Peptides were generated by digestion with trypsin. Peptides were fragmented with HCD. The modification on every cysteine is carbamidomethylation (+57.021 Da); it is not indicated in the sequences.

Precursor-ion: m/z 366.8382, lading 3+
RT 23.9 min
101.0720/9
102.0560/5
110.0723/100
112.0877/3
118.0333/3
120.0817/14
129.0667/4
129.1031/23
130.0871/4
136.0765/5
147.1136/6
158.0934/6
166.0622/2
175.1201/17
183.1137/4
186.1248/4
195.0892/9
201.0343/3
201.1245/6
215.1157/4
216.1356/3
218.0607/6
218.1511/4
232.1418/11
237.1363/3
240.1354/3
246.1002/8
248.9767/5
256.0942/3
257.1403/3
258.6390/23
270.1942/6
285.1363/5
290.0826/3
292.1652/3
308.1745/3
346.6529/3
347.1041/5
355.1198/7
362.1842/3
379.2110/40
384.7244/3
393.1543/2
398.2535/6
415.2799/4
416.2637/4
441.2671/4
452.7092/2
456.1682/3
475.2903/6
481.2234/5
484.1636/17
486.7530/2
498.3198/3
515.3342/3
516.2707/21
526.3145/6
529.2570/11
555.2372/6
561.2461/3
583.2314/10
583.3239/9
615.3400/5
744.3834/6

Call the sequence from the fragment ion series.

The precursor is at m/z 366.8382, its charge is 3+, and its neutral mass is 1097.493 Da.

y ions: C-terminus first, starting mass water plus a proton (19.018):
y1 175.1201: +156.1023 = R
y2 232.1418: +57.0217 = G
y3 379.2110: +147.0692 = F
y4 516.2707: +137.0597 = H
y5 615.3400: +99.0693 = V
y6 744.3834: +129.0434 = maybe E
MH+ exceeds the last y ion by 354.12, corresponding to residues left unassigned

b series, read from the N-terminus, beginning at a proton (1.007):
b2 195.0892: +194.0819 = perhaps G + H (order unknown)
b3 355.1198: +160.0306 = C(+57.02)
b4 484.1636: +129.0438 = maybe E
b5 583.2314: +99.0678 = V

These steps get as far as <194.0819>C<129.0438>VHFGR, leaving the gaps open.

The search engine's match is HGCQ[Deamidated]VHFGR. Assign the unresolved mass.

194.0819: HG, 194.080 by calculation
129.0438: Q[Deamidated], 129.043 by calculation
Total: 1097.482 Da calculated, 1097.493 Da from the precursor.

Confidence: firm, 99%
Labelled peaks:
immonium H	110.0723
immonium R-NH3	112.0877
immonium F	120.0817
y1-NH3	158.0934
y1	175.1201
b2	195.0892
y2-NH3	215.1157
int GC	218.0607
y2	232.1418
int VH	237.1363
int HF-CO	257.1403
y4(2+)	258.6390
int HF	285.1363
int CQ[Deamidated]	290.0826
y5(2+)	308.1745
int GCQ[Deamidated]	347.1041
b3	355.1198
y3-NH3	362.1842
y3	379.2110
y7(2+)	452.7092
a4	456.1682
y8(2+)	481.2234
b4	484.1636
y4	516.2707
a5	555.2372
b5	583.2314
y5	615.3400
y6	744.3834